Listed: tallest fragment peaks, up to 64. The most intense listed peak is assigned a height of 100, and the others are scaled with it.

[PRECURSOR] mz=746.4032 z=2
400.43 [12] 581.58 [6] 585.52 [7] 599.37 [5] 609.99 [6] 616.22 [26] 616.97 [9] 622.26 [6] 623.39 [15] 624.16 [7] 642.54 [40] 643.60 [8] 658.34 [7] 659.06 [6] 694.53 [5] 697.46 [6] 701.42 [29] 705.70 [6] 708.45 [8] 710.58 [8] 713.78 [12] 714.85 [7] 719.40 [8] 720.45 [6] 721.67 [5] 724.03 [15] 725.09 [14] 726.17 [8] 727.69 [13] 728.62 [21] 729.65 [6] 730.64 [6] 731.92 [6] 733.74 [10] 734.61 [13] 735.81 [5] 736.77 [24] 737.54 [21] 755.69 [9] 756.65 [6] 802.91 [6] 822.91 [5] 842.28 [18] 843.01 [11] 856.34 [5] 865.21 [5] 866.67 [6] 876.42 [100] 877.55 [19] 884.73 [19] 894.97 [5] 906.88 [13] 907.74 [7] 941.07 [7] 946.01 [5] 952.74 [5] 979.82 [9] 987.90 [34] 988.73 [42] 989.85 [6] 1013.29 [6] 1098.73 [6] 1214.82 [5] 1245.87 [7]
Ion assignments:
400.43	y4
585.52	y6
642.54	y7
755.69	y8
884.73	y9
1098.73	y11
1245.87	y12
866.67	y9-H2O
719.40	b6-H2O
643.60	y7 13C
Hits:
1) VFFDVEIGGKPAGR 99%
Calculated mass: 1490.7882 Da | Error: +2.5 ppm | Cleavages seen: 7 of 13 | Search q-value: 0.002 | Precursor neutral mass: 1490.792 Da | Order not fixed by the main ion series: V1-F2, D4-V5, G9-K10, P11-R14

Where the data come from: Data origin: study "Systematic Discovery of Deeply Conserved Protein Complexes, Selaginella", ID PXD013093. The sample originates from Selaginella moellendorffii. Sample conditions: run type: fraction series; material: green tissue; extract: native protein extract, size exclusion chromatography; fraction: SEC fraction 30. Proteolysis was carried out with trypsin. These spectra were measured on Orbitrap Fusion Lumos. Expect fragment mass errors of up to 0.5 m/z.